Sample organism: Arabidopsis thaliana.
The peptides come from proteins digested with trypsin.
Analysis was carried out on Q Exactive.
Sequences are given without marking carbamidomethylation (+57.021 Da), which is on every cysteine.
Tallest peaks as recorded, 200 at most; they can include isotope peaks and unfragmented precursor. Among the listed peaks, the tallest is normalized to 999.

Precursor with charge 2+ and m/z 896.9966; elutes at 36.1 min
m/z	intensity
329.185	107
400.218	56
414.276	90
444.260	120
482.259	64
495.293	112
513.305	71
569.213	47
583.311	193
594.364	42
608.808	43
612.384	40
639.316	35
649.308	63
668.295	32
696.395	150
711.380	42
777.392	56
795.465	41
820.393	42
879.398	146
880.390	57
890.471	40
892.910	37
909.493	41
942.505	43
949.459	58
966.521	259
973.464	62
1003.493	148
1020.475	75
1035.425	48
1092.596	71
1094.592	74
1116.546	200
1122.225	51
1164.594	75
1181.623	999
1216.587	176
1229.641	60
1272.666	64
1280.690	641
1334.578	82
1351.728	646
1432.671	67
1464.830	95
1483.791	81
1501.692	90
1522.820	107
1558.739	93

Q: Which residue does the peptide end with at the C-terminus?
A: Lysine, K.

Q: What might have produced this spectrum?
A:
1. TGIGLAVSQGNVITSFTK (99%)

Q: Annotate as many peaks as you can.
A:
- 329.19: b4
- 482.26: y4
- 495.29: b6-H2O
- 513.31: b6
- 583.31: y5
- 594.36: b7-H2O
- 696.40: y6
- 795.47: y7
- 966.52: y9
- 1094.59: y10
- 1164.59: y11-NH3
- 1181.62: y11
- 1280.69: y12
- 1351.73: y13

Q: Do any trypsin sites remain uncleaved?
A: It has none.

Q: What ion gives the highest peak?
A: What appears at m/z 1181.623 is y11, namely the last 11 residues (SQGNVITSFTK), charge 1+.

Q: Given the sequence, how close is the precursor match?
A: m/z calculated: 896.9938. Resulting error: +3.1 ppm.

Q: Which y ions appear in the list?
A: y4, y5, y6, y7, y9, y10, y11, y12 and y13.